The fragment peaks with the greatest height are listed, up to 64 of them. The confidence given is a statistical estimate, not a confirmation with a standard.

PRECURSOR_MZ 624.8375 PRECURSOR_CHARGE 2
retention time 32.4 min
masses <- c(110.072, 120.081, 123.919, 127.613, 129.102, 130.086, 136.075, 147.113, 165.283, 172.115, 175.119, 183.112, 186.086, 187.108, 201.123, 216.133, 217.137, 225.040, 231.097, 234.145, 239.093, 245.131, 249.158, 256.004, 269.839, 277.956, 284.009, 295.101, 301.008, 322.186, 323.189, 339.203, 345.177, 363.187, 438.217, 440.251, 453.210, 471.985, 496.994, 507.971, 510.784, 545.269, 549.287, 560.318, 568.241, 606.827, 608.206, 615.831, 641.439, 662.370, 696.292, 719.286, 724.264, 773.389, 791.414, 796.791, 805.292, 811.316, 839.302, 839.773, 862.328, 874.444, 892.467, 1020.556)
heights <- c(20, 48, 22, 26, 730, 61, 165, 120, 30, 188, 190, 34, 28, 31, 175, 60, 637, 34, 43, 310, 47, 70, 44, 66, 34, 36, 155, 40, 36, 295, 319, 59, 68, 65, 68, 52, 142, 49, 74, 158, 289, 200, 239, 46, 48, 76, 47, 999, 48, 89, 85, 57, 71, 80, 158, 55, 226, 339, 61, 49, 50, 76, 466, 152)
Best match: EVKTEISVESK [high, 99%]
Modified residues: none
Calculated mass: 1247.6609 Da
Mass error: -0.4 ppm
Matched intensity: 49%
Bond coverage: 9 of 10
Protein match: Twinfilin-2 (TWF2, Q6IBS0)
Position in protein: 161-171
Organism: Homo sapiens
Order not fixed by the main ion series: S7-V8
Ions assigned: [(147.113, "y1"), (234.145, "y2"), (363.187, "y3"), (549.287, "y5"), (662.370, "y6"), (791.414, "y7"), (892.467, "y8"), (1020.556, "y9"), (510.784, "y9++"), (560.318, "y10++"), (129.102, "y1-H2O"), (130.086, "y1-NH3"), (216.133, "y2-H2O"), (345.177, "y3-H2O"), (874.444, "y8-H2O"), (438.217, "y8-NH3++"), (339.203, "b3-H2O"), (440.251, "b4-H2O"), (201.123, "a2"), (615.831, "parent-H2O++"), (187.108, "internal SV"), (231.097, "internal TE")]

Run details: Sample: Homo sapiens. Ion dissociation was performed by HCD.